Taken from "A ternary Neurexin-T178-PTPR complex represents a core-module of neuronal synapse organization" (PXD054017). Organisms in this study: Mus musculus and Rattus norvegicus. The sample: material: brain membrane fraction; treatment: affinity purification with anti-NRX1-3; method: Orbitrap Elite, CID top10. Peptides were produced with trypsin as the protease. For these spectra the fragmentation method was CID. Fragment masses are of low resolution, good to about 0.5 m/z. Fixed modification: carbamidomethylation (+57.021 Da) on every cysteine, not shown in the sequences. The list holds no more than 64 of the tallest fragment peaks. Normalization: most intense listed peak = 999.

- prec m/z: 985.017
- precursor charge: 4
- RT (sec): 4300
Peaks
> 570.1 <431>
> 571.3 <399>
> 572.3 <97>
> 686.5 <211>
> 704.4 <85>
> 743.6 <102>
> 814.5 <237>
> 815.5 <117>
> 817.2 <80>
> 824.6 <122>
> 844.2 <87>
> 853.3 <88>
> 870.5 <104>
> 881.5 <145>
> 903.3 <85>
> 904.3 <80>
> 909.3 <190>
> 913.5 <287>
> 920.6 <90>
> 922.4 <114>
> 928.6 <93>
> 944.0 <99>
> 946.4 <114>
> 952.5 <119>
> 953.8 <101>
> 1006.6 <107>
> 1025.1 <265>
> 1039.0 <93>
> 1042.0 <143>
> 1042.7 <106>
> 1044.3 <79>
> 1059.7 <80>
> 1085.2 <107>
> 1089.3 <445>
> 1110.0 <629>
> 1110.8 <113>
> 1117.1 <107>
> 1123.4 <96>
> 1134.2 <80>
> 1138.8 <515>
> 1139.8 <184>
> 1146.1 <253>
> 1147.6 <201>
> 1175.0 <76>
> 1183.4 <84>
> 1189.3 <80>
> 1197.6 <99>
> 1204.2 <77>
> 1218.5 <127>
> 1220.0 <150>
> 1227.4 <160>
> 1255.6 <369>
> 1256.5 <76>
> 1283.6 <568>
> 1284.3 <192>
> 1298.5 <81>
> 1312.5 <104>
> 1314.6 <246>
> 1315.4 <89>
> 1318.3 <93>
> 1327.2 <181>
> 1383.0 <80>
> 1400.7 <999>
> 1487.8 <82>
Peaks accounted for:
y6	686.5
y7	814.5
y8	913.5
y10	1138.8
y10(2+)	570.1
y13(2+)	743.6
y19(2+)	1089.3
y23(2+)	1298.5
y27(2+)	1487.8
y31(3+)	1147.6
b16(2+)	824.6
b22(2+)	1183.4
b24(2+)	1283.6
b26(2+)	1400.7
b21(2+) or y30(3+)	1110.0
y7 13C	815.5
y10 13C	1139.8
Candidate peptides:
- TAPDLLPQKPLPASAFIEDGRFSLSM[Oxidation]PQVQDPSLVR [90%]
Calculated mass: 3936.0455 Da | Matched intensity: 47% | Backbone bonds with an ion: 12 of 35 | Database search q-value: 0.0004 | Observed mass: 3936.039 Da